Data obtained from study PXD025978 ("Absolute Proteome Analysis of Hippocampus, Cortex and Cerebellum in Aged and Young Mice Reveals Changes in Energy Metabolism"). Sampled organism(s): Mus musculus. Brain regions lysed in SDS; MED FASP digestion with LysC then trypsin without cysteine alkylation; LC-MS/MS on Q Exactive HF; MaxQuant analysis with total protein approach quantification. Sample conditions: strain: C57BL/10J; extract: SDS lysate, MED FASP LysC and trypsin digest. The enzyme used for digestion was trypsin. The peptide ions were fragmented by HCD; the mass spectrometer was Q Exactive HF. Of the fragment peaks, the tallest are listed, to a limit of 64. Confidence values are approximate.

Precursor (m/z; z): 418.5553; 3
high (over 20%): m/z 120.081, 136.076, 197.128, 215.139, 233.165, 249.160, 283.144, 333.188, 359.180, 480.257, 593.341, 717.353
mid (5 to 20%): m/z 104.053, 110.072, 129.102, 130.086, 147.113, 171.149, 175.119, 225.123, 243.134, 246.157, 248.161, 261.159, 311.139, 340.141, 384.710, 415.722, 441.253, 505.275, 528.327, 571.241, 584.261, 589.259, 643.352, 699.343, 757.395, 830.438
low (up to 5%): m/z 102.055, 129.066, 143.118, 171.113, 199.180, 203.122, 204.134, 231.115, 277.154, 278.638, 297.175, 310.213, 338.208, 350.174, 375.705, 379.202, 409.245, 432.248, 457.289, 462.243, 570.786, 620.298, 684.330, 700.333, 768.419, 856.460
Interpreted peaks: 147.113 (y1 +K) | 505.275 (y4 +RSD) | 620.298 (y5 +D) | 717.353 (y6 +P) | 359.180 (y6^2+) | 830.438 (y7 +L) | 415.722 (y7^2+) | 570.786 (y9^2+ +YF) | 277.154 (b2 +IY) | 129.102 (y1-H2O) | 130.086 (y1-NH3) | 699.343 (y6-H2O) | 350.174 (y6-H2O^2+) | 249.160 (a2) | 233.165 (int(FL-CO)) | 261.159 (int(FL)) | 283.144 (int(YF-CO)) | 311.139 (int(YF)) | 120.081 (imm(F)) | 136.076 (imm(Y))
Candidates:
- IYFLPDRSDK, 99%
Modified residues: none
Elemental formula: C58H88N14O17
Monoisotopic mass: 1252.6452 Da
Intensity explained: 52%
Protein: Regulating synaptic membrane exocytosis protein 2 (Rims2, Q9EQZ7)
Species: Mus musculus
Observed mass: 1252.644 Da
Apparently also in the isolation window: HWPFM[Oxidation]VVNDAGRPK (4+, m/z 418.21): 457.289 (y4) | 528.327 (y5) | 643.352 (y6) | 757.395 (y7) | 856.460 (y8)